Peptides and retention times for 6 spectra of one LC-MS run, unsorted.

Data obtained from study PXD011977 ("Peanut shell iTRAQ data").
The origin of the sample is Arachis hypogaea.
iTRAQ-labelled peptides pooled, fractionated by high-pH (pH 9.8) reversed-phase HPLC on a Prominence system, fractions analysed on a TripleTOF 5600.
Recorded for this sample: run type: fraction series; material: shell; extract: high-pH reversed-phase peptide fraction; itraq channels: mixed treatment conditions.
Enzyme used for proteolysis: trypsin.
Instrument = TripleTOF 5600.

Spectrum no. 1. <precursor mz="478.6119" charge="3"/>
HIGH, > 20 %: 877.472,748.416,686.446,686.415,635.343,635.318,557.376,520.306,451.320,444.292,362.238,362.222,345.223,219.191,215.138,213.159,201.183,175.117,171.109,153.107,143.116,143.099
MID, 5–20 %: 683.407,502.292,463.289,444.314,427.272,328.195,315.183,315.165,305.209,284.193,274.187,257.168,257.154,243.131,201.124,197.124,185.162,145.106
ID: (+304.21)-GTGN(+0.98)LELVAVR
Posterior probability: 99%
Peak annotations:
y1: 175.117
y2: 274.187
y3: 345.223
y4: 444.292
y5: 557.376
y6: 686.415
b1: 362.238
b2: 463.289
b3: 520.306
b4: 635.318
b5: 748.416
b6: 877.472
y3-NH3: 328.195
y4-NH3: 427.272
b3-H2O: 502.292
int LV: 213.159
int LE-CO: 215.138
int LE: 243.131
Eluted at 23.6 min

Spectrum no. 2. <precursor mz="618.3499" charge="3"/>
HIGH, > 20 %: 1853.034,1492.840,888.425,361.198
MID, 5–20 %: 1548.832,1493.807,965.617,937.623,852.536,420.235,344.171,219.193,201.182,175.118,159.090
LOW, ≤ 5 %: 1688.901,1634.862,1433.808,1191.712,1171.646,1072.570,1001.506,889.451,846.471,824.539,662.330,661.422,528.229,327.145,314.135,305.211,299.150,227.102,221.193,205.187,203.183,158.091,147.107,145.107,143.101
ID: (+304.21)-DK(+304.21)LPESVDWR
Posterior probability: 99%
Peak annotations:
y1: 175.118
y2: 361.198
y5: 662.330
y7: 888.425
y8: 1001.506
y9: 1433.808
b1: 420.235
b2: 852.536
b3: 965.617
b5: 1191.712
b8: 1492.840
y1-NH3: 158.091
y2-NH3: 344.171
a2: 824.539
a3: 937.623
precursor: 1853.034
int PE: 227.102
int PES: 314.135
int PESVD: 528.229
immonium W: 159.090
whole tag: 305.211
Eluted at 18.5 min

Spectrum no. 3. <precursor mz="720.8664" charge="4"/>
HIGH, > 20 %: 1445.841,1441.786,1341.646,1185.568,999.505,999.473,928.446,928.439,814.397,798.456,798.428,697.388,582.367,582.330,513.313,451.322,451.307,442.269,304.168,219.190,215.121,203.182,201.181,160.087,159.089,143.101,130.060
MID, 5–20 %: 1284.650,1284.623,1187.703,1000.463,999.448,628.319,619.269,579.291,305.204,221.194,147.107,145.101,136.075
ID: (+304.21)-HAN(+0.98)GENAWVGIDGNTGAITDMK(+304.21)
Posterior probability: 90%
Peak annotations:
y1: 451.322
y2: 582.367
y3: 697.388
y4: 798.428
b1: 442.269
b2: 513.313
b5: 814.397
b6: 928.439
b7: 999.473
b8: 1185.568
b9: 1284.623
b10: 1341.646
immonium W: 159.089
Eluted at 28.9 min

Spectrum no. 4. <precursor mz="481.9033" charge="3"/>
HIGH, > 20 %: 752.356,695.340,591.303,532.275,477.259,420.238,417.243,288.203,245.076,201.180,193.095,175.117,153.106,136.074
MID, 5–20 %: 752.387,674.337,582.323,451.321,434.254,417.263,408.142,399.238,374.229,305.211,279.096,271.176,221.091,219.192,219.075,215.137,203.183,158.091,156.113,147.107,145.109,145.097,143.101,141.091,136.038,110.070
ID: (+304.21)-N(+0.98)GNTGYDEIR
Posterior probability: 99%
Peak annotations:
y1: 175.117
y2: 288.203
y3: 417.243
y4: 532.275
y5: 695.340
y6: 752.356
b1: 420.238
b2: 477.259
b3: 591.303
y1-NH3: 158.091
y2-NH3: 271.176
y3-H2O: 399.238
b4-H2O: 674.337
int GY-CO: 193.095
int GY: 221.091
int DE: 245.076
int YD: 279.096
int YDE: 408.142
immonium Y: 136.074
whole tag: 305.211
Eluted at 7.4 min

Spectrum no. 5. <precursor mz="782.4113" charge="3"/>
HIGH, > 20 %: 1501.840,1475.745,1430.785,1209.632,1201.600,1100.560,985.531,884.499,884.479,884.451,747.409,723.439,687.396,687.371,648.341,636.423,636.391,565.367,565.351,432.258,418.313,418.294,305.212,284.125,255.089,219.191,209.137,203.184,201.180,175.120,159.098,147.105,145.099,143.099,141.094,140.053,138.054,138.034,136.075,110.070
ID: (+304.21)-IFASFN(+0.98)DTFIHVTDLSGR
Posterior probability: 98%
Peak annotations:
y1: 175.120
y4: 432.258
y6: 648.341
y7: 747.409
y8: 884.451
b1: 418.294
b2: 565.367
b3: 636.391
b4: 723.439
b6: 985.531
b7: 1100.560
b8: 1201.600
immonium H: 110.070
whole tag: 305.212
Eluted at 54.1 min

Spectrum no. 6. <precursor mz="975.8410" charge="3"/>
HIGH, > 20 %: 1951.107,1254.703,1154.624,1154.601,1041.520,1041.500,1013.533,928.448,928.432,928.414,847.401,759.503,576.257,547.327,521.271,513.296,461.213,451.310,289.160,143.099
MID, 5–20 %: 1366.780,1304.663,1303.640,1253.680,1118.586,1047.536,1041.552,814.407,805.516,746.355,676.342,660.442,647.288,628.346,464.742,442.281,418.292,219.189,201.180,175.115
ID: (+304.21)-HADADNILVIQQGQATVTVAN(+0.98)GN(+0.98)NR
Posterior probability: 95%
Peak annotations:
y2: 289.160
y4: 461.213
y6: 647.288
y7: 746.355
y8: 847.401
y13: 1303.640
b1: 442.281
b3: 628.346
b5: 814.407
b6: 928.448
b7: 1041.520
b7++: 521.271
b8: 1154.601
b9: 1253.680
b10: 1366.780
y20-H2O++: 1047.536
a7: 1013.533
Eluted at 24.4 min